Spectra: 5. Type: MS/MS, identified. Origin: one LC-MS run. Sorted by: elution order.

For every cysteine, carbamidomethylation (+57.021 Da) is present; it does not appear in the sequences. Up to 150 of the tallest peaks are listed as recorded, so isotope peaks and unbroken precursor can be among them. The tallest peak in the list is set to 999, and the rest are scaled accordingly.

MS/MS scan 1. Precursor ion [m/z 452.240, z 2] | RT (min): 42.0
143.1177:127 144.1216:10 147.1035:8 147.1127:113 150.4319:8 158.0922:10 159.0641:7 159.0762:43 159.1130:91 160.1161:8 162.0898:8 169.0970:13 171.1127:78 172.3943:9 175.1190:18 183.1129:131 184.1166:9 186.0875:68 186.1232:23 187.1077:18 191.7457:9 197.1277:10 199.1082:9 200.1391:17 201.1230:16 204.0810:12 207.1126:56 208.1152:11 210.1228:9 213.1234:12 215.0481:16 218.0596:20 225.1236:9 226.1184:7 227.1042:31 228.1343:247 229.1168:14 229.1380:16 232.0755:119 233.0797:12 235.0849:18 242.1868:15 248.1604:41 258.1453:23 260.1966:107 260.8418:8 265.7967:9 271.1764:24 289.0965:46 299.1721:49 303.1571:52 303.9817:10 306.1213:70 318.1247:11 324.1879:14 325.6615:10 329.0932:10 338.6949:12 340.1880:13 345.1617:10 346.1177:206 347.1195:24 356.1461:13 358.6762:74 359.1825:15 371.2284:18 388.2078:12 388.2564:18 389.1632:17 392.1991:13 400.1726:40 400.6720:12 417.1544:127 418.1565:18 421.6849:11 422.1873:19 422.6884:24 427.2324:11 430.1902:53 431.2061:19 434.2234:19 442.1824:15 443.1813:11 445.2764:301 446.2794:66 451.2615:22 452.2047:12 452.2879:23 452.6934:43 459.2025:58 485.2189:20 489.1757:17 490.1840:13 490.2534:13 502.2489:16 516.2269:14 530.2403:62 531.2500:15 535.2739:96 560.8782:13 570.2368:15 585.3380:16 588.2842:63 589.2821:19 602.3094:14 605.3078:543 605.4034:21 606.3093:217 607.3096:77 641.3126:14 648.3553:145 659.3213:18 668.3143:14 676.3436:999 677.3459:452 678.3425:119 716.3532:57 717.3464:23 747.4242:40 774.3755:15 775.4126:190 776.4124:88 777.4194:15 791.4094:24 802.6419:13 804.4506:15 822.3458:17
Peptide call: GAVACGQLK
Reliability: secure
Modifications: only the fixed ones | Elemental formula: C37H66N12O12S | Cleavages seen: 7 of 8 | Source protein: Glutamate--tRNA ligase (gltX, Q6MKR6) | Location: 265-273 | Order not fixed by the main ion series: G1-A2
Ion assignments:
m/z 147.1127: y1 +K
m/z 260.1966: y2 +L
m/z 388.2564: y3 +Q
m/z 445.2764: y4 +G
m/z 605.3078: y5 +C
m/z 303.1571: y5(2+)
m/z 676.3436: y6 +A
m/z 775.4126: y7 +V
m/z 388.2078: y7(2+)
m/z 228.1343: b3 +GAV
m/z 299.1721: b4 +A
m/z 459.2025: b5 +C
m/z 516.2269: b6 +G
m/z 242.1868: y2-18
m/z 371.2284: y3-17
m/z 588.2842: y5-17
m/z 659.3213: y6-17
m/z 210.1228: b3-18
m/z 200.1391: a3
m/z 271.1764: a4
m/z 431.2061: a5
m/z 143.1177: AV-28 internal
m/z 158.0922: GQ-28 internal
m/z 171.1127: AV internal
m/z 186.0875: GQ internal
m/z 204.0810: AC-28 internal
m/z 218.0596: CG internal
m/z 232.0755: AC internal
m/z 289.0965: ACG internal
m/z 346.1177: CGQ internal
m/z 417.1544: ACGQ internal
m/z 144.1216: AV-28 internal M+1
m/z 229.1380: b3 M+1
m/z 233.0797: AC internal M+1
m/z 347.1195: CGQ internal M+1
m/z 418.1565: ACGQ internal M+1
m/z 446.2794: y4 M+1
m/z 589.2821: y5-17 M+1
m/z 606.3093: y5 M+1
m/z 607.3096: y5 M+2
m/z 677.3459: y6 M+1
m/z 776.4124: y7 M+1
m/z 777.4194: y7 M+2

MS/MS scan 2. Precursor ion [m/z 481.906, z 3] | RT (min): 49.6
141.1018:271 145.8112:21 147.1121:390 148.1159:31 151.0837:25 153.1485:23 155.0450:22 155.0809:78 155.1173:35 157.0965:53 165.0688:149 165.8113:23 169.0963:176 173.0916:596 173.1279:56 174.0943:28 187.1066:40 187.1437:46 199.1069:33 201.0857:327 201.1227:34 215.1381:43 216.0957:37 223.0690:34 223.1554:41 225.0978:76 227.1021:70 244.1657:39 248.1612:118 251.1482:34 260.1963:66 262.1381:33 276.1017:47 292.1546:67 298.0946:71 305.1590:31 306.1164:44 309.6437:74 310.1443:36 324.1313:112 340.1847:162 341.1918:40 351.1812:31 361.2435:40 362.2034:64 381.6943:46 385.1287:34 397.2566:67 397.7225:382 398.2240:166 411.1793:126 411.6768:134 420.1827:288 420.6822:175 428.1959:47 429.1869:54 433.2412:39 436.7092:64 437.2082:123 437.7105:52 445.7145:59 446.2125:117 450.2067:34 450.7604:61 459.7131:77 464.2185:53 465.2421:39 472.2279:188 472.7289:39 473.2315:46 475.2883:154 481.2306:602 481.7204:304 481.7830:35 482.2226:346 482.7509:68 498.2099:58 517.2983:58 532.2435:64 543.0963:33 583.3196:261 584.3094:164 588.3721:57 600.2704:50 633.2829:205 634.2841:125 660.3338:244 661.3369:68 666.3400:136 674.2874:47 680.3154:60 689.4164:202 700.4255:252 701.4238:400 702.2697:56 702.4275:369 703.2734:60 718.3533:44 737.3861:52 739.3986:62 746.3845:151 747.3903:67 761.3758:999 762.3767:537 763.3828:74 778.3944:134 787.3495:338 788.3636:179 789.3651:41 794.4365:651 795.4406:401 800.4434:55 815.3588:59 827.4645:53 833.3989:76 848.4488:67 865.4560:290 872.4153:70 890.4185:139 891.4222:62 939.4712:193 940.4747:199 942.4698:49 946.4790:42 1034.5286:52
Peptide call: LCHSLSYGEHLK
Reliability: probable
Modifications: only the fixed ones | Elemental formula: C63H98N18O19S | Cleavages seen: 9 of 11 | Source protein: Adenylosuccinate lyase (B9G79_09340, A0A1Z3N8F3) | Location: 378-389 | Order not fixed by the main ion series: L1-H3
Ion assignments:
m/z 147.1121: y1 +K
m/z 260.1963: y2 +L
m/z 397.2566: y3 +H
m/z 583.3196: y5 +GE
m/z 746.3845: y6 +Y
m/z 833.3989: y7 +S
m/z 946.4790: y8 +L
m/z 411.1793: b3 +LCH
m/z 498.2099: b4 +S
m/z 459.7131: b8(2+)
m/z 465.2421: y8-17(2+)
m/z 680.3154: b6-18
m/z 148.1159: y1 M+1
m/z 747.3903: y6 M+1

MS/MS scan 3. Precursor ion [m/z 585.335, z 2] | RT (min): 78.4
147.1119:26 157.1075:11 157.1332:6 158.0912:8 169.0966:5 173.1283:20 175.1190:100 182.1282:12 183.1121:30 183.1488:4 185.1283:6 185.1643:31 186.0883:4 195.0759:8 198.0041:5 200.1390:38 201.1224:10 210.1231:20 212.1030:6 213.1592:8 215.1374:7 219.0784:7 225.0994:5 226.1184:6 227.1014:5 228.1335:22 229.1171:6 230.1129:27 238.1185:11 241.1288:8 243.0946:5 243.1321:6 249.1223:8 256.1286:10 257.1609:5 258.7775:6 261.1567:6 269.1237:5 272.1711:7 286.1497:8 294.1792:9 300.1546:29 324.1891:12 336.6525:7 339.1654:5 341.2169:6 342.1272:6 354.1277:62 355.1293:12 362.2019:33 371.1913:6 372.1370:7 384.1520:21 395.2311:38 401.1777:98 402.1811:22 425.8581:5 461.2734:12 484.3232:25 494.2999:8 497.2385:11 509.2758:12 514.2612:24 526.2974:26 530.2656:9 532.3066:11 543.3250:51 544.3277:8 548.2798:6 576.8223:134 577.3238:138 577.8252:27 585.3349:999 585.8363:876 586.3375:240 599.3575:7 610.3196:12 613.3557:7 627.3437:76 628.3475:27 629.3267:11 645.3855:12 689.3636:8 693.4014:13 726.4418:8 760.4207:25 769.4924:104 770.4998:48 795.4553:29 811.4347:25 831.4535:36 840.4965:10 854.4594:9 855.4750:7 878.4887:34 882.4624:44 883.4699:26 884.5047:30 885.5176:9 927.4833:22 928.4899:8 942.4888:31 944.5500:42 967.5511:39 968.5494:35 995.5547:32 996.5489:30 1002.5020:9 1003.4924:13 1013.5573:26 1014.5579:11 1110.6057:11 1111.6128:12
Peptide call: REDLIPSALR
Reliability: secure
Modifications: none | Elemental formula: C50H88N16O16 | Cleavages seen: 8 of 9 | Source protein: PilZ domain-containing protein (B9G79_01000, A0A1Z3N439) | Location: 53-62 | Order not fixed by the main ion series: P6-S7
Ion assignments:
m/z 175.1190: y1 +R
m/z 543.3250: y5
m/z 272.1711: y5(2+)
m/z 769.4924: y7 +LI
m/z 884.5047: y8 +D
m/z 1013.5573: y9 +E
m/z 286.1497: b2 +RE
m/z 401.1777: b3 +D
m/z 514.2612: b4 +L
m/z 627.3437: b5 +I
m/z 811.4347: b7 +PS
m/z 882.4624: b8 +A
m/z 995.5547: b9 +L
m/z 157.1075: y1-18
m/z 158.0912: y1-17
m/z 526.2974: y5-17
m/z 269.1237: b2-17
m/z 384.1520: b3-17
m/z 497.2385: b4-17
m/z 610.3196: b5-17
m/z 967.5511: a9
m/z 576.8223: precursor-17(2+)
m/z 585.3349: precursor(2+)
m/z 157.1332: AL-28 internal
m/z 185.1283: AL internal
m/z 201.1224: DL-28 internal
m/z 229.1171: DL internal
m/z 238.1185: PSA-18 internal
m/z 256.1286: PSA internal
m/z 402.1811: b3 M+1
m/z 544.3277: y5 M+1
m/z 577.3238: precursor-17(2+) M+1
m/z 577.8252: precursor-17(2+) M+2
m/z 585.8363: precursor(2+) M+1
m/z 586.3375: precursor(2+) M+2
m/z 628.3475: b5 M+1
m/z 770.4998: y7 M+1
m/z 883.4699: b8 M+1
m/z 968.5494: a9 M+1
m/z 1014.5579: y9 M+1

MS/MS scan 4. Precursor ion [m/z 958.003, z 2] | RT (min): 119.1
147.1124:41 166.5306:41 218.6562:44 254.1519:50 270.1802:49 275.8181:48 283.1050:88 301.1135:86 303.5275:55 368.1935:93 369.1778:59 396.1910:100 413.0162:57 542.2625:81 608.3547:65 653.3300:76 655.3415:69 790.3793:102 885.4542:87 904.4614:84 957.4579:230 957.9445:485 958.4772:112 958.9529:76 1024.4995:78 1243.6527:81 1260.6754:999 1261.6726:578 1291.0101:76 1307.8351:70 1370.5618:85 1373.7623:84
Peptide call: ENGLQIPFIIHTGYGQK
Reliability: probable
Modifications: none | Elemental formula: C88H135N23O25 | Cleavages seen: 6 of 16 | Order not fixed by the main ion series: E1-G3, L4-Q5, P7-I10, T12-Q16
Ion assignments:
m/z 147.1124: y1 +K
m/z 653.3300: y6
m/z 790.3793: y7 +H
m/z 1260.6754: y11
m/z 1373.7623: y12 +I
m/z 301.1135: b3 +ENG
m/z 542.2625: b5 +LQ
m/z 655.3415: b6 +I
m/z 885.4542: y8-18
m/z 1243.6527: y11-17
m/z 283.1050: b3-18
m/z 396.1910: b4-18
m/z 608.3547: PFIIH internal
m/z 1261.6726: y11 M+1

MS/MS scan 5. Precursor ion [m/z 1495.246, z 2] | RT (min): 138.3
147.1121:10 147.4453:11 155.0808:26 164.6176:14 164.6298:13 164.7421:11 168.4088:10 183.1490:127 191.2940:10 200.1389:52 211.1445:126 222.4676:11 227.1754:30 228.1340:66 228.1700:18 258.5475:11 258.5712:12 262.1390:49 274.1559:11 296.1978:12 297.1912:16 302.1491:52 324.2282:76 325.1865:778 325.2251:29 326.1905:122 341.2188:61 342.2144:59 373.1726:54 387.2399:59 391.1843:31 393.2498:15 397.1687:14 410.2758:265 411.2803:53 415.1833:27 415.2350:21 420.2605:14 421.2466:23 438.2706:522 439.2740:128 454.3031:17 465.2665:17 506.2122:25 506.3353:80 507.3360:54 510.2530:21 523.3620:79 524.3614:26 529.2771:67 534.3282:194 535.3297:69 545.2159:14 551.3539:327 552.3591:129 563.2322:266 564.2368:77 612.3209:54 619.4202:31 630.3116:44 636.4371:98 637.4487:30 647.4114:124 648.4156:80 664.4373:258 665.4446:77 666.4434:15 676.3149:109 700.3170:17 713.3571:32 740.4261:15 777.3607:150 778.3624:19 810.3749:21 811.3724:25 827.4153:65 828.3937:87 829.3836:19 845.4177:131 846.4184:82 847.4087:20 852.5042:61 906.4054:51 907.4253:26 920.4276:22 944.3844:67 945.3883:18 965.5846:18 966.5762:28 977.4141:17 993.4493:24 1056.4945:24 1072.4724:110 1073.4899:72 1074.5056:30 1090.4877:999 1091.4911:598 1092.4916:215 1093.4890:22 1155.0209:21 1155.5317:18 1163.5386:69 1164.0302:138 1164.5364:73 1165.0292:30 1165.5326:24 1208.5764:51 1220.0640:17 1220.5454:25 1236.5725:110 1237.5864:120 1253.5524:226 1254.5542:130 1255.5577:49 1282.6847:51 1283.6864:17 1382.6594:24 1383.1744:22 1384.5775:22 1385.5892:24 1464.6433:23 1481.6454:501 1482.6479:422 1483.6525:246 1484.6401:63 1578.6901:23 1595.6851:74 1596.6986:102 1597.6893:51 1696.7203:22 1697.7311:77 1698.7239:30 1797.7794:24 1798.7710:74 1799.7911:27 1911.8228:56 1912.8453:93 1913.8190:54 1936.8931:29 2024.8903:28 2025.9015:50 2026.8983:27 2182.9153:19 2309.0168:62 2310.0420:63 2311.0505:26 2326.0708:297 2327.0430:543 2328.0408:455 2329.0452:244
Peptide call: LLPLNIPGFINTTNPMYPSETIGDEDK
Reliability: probable
Modifications: none | Elemental formula: C134H209N31O44S | Cleavages seen: 22 of 26 | Source protein: Prepilin-type cleavage/methylation domain-containing protein (B9G79_05670, A0A1Z3N6H4) | Location: 216-242 | Order not fixed by the main ion series: L4-N5, P7-F9
Ion assignments:
m/z 147.1121: y1 +K
m/z 262.1390: y2 +D
m/z 391.1843: y3 +E
m/z 506.2122: y4 +D
m/z 563.2322: y5 +G
m/z 676.3149: y6 +I
m/z 777.3607: y7 +T
m/z 906.4054: y8 +E
m/z 993.4493: y9 +S
m/z 1090.4877: y10 +P
m/z 1253.5524: y11 +Y
m/z 1384.5775: y12 +M
m/z 1481.6454: y13 +P
m/z 1595.6851: y14 +N
m/z 1696.7203: y15 +T
m/z 1797.7794: y16 +T
m/z 1911.8228: y17 +N
m/z 2024.8903: y18 +I
m/z 2326.0708: y21 +PGF
m/z 1163.5386: y21(2+)
m/z 1220.0640: y22(2+) +I
m/z 227.1754: b2 +LL
m/z 324.2282: b3 +P
m/z 551.3539: b5 +LN
m/z 664.4373: b6 +I
m/z 965.5846: b9 +PGF
m/z 373.1726: y3-18
m/z 545.2159: y5-18
m/z 1072.4724: y10-18
m/z 2309.0168: y21-17
m/z 1155.0209: y21-17(2+)
m/z 534.3282: b5-17
m/z 647.4114: b6-17
m/z 523.3620: a5
m/z 155.0808: PG internal
m/z 183.1490: LP-28 internal
m/z 200.1389: LN-28 internal
m/z 211.1445: LP internal
m/z 228.1340: LN internal
m/z 302.1491: PGF internal
m/z 325.1865: PLN internal
m/z 341.2188: LNI internal
m/z 415.1833: PSET internal
m/z 415.2350: IPGF internal
m/z 438.2706: LPLN internal
m/z 529.2771: PGFIN internal
m/z 326.1905: PLN internal M+1
m/z 439.2740: LPLN internal M+1
m/z 524.3614: a5 M+1
m/z 535.3297: b5-17 M+1
m/z 552.3591: b5 M+1
m/z 564.2368: y5 M+1
m/z 648.4156: b6-17 M+1
m/z 665.4446: b6 M+1
m/z 666.4434: b6 M+2
m/z 778.3624: y7 M+1
m/z 1091.4911: y10 M+1
m/z 1092.4916: y10 M+2
m/z 1093.4890: y10 M+3
m/z 1155.5317: y21-17(2+) M+1
m/z 1164.0302: y21(2+) M+1
m/z 1164.5364: y21(2+) M+2
m/z 1165.0292: y21(2+) M+3
m/z 1254.5542: y11 M+1
m/z 1255.5577: y11 M+2
m/z 1385.5892: y12 M+1
m/z 1482.6479: y13 M+1
m/z 1483.6525: y13 M+2
m/z 1596.6986: y14 M+1
m/z 1597.6893: y14 M+2
m/z 2025.9015: y18 M+1
m/z 2026.8983: y18 M+2

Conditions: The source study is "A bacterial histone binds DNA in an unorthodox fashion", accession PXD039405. Conditions of this sample: organism: Bdellovibrio bacteriovorus; material: cells; extract: whole cell extract; method: Q Exactive, HCD, 120 min gradient. For digestion, trypsin was used. How were the ions fragmented? By HCD.